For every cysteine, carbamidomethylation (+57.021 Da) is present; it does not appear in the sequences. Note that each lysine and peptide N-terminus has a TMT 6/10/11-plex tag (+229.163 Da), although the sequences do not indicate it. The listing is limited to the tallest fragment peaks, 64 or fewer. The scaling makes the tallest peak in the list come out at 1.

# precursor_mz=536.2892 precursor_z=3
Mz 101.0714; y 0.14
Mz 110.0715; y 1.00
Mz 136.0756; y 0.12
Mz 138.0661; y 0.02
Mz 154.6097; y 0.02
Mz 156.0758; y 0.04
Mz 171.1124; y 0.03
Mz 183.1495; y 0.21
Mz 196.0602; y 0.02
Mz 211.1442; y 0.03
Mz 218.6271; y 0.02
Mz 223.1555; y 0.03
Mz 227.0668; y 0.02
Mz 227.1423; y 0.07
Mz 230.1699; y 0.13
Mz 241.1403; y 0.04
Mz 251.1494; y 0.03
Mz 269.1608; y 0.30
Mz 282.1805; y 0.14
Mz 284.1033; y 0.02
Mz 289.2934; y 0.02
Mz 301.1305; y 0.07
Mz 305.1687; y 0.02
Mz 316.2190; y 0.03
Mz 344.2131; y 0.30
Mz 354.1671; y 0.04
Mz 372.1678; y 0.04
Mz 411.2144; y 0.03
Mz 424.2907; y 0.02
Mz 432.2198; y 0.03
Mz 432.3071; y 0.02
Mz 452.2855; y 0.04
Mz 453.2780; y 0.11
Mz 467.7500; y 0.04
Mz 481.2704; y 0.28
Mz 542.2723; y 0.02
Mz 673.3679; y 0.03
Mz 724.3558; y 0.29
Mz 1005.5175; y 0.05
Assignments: imm(Q) at 101.0714; imm(H) at 110.0715; imm(Y) at 136.0756; int. AV at 171.1124; int. PL-28 at 183.1495; int. PL at 211.1442; intact tag at 230.1699; b2^2 at 241.1403; y2-18 at 251.1494; y2 at 269.1608; int. PLA at 282.1805; int. YH at 301.1305; b3^2 at 305.1687; a1 at 316.2190; b1 at 344.2131; b4-17^2 at 354.1671; int. AYH at 372.1678; b5^2 at 411.2144; y3 at 432.2198; int. PLAVA at 452.2855; a2 at 453.2780; b6^2 at 467.7500; b2 at 481.2704; y6 at 673.3679; b4 at 724.3558; b7 at 1005.5175
Top hit: NHQDPLAVAYHL, probability 0.99
PTMs: only the fixed ones
Precursor error: -0.5 ppm
Explained intensity: 91%
Bonds covered: 9 of 11
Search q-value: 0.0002
Protein match: 5'-AMP-activated protein kinase catalytic subunit alpha-1 (PRKAA1, Q13131)
Location: 326-337
Precursor neutral mass: 1605.846 Da

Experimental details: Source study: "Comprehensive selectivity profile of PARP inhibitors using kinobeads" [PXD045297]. Sample organism: Homo sapiens. Experimental condition: material: lysate mix of HEK293, K-562, HepG2 cells and placenta; method: kinobeads pull-down, TMT labelled. Protease used: trypsin.